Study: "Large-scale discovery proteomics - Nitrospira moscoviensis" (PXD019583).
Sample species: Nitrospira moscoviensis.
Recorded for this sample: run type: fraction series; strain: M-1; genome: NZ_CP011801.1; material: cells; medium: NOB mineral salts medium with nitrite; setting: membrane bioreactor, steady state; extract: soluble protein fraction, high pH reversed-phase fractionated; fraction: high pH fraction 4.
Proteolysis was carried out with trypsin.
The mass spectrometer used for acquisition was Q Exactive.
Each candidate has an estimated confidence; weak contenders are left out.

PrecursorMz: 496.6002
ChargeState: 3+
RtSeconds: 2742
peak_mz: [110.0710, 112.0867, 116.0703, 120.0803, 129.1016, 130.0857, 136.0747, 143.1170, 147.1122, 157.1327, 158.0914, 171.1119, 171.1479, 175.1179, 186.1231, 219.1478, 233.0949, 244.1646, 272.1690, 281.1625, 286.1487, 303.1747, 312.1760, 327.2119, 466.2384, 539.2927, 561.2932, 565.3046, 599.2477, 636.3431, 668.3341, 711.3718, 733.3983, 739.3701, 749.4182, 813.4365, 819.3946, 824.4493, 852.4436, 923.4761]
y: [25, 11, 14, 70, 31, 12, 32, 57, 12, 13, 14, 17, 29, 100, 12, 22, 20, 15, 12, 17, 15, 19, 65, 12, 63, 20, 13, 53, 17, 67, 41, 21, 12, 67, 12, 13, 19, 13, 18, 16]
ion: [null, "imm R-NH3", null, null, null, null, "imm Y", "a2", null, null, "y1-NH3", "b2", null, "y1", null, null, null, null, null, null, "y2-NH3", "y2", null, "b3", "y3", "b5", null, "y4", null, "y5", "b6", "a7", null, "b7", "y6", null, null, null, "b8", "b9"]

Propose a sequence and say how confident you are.
LGRPDEALAVYQR (prob. 99%)